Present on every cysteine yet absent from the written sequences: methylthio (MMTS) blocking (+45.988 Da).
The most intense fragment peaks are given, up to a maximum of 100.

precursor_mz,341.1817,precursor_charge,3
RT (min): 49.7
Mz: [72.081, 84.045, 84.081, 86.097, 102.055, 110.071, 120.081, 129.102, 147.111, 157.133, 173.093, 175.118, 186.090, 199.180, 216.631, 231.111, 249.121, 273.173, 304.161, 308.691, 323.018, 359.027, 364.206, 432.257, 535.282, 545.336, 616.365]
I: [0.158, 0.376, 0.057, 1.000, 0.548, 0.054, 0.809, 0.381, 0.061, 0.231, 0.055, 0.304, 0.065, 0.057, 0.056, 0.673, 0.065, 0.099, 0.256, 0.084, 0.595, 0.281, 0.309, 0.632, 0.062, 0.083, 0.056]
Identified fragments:
  84.045 imm(E-18)
  84.081 imm(K-17)
  86.097 imm(L/I)
  102.055 a1
  120.081 imm(F)
  175.118 y1
  216.631 y3(2+)
  249.121 a2
  273.173 y4(2+)
  304.161 y2
  308.691 y5(2+)
  364.206 y6-18(2+)
  432.257 y3
  545.336 y4
Peptide: EFEAIKER [0.99]
Theoretical neutral mass: 1020.5240 Da; Share of listed intensity explained: 63%; Bonds covered: 5 of 7; Source protein: Eukaryotic translation initiation factor 3 subunit A (RPG1, P38249); Protein's organism: Saccharomyces cerevisiae

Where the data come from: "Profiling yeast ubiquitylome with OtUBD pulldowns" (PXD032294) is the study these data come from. Source species: Saccharomyces cerevisiae. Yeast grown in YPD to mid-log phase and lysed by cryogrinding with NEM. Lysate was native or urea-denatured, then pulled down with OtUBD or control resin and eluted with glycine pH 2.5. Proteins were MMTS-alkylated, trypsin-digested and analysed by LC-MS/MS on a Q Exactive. The sample: material: whole cell lysate, affinity pulldown eluate; medium: YPD; time: mid-exponential phase. Cleavage enzyme: trypsin. Acquisition instrument: Q Exactive.